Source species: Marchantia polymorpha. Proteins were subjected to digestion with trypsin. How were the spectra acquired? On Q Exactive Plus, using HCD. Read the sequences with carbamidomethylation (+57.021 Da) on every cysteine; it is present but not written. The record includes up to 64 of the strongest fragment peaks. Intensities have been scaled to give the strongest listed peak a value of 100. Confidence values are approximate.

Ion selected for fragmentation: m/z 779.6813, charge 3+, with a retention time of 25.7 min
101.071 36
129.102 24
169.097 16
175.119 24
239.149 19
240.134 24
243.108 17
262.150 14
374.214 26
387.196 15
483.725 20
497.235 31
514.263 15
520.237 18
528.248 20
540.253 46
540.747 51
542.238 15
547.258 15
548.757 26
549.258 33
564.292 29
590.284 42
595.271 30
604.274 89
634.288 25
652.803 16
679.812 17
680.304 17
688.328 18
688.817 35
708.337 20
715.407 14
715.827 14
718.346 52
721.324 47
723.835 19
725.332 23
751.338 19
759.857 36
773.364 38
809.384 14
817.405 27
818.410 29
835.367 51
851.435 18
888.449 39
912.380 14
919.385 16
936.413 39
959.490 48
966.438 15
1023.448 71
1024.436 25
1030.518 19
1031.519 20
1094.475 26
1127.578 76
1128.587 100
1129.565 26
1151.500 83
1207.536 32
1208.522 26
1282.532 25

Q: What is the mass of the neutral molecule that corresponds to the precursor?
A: Result 2336.022 Da; calc: (m/z − 1.00728) × 3.

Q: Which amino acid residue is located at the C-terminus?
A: Arginine, written R.

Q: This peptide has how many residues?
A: Length: 22 residues.

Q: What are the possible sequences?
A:
* QKQEPMANQMGASTNSSNNSGR: 0.99

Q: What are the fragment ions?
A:
175.119	y1
547.258	y5
634.288	y6
721.324	y7
835.367	y8
936.413	y9
1023.448	y10
1094.475	y11
1151.500	y12
1282.532	y13
912.380	y18++
514.263	b4
528.248	b9++
919.385	y9-NH3
239.149	b2-H2O
240.134	b2-NH3
497.235	b4-NH3
725.332	b6-NH3
101.071	a1
542.238	int. PMANQ
Likely interfering peptide: ETRPSHQENQPAAAVQTDAQR, charge 3, m/z 778.71; its peaks: y3 374.214, b3 387.196, b6 708.337, y6 718.346, y8 888.449, y9 959.490, y11 1127.578